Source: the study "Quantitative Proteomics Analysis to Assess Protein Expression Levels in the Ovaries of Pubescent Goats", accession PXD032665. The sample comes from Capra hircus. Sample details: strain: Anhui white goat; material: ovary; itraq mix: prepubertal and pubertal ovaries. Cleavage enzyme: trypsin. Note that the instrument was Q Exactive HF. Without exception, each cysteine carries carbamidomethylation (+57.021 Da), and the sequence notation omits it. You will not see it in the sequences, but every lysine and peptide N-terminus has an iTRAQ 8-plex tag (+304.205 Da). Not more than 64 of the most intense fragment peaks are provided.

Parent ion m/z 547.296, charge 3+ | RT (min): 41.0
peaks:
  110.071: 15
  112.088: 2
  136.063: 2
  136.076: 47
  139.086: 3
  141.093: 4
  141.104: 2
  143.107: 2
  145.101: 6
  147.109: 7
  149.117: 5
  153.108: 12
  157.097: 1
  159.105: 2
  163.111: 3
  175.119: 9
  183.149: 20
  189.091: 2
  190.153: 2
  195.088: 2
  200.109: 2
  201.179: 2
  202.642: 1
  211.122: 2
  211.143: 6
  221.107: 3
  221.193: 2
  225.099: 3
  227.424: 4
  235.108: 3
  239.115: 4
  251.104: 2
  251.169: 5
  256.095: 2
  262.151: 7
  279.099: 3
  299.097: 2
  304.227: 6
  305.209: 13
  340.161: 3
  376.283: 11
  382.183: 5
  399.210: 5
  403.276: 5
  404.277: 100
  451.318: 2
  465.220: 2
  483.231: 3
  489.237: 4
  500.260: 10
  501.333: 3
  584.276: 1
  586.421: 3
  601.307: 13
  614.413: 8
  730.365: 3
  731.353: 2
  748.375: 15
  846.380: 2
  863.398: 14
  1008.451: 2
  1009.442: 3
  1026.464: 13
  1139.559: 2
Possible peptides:
- VPIYDFTTHSR, secure
Modifications: only the fixed ones | Chemical formula: C68[13C]7H114N19[15N]O21 | Calculated monoisotopic mass: 1638.8673 Da | Explained intensity: 76% | Backbone bonds with an ion: 10 of 10 | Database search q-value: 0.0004 | Species: Capra hircus | Precursor neutral mass: 1638.866 Da | Stretches of unproven order: none
Peak identities:
110.07,imm H
112.09,imm R-NH3
136.08,imm Y
175.12,y1
183.15,int PI-CO
200.11,y3 2+
211.14,int PI
225.10,int HS
239.12,int TH
251.10,int YD-CO
262.15,y2
279.10,int YD
340.16,int TTH
376.28,a1
382.18,y3-NH3
399.21,y3
404.28,b1
483.23,y4-NH3
489.24,int PIYD
500.26,y4
501.33,b2
584.28,y5-NH3
586.42,a3
601.31,y5
614.41,b3
730.37,y6-H2O
731.35,y6-NH3
748.38,y6
846.38,y7-NH3
863.40,y7
1008.45,y8-H2O
1009.44,y8-NH3
1026.46,y8
1139.56,y9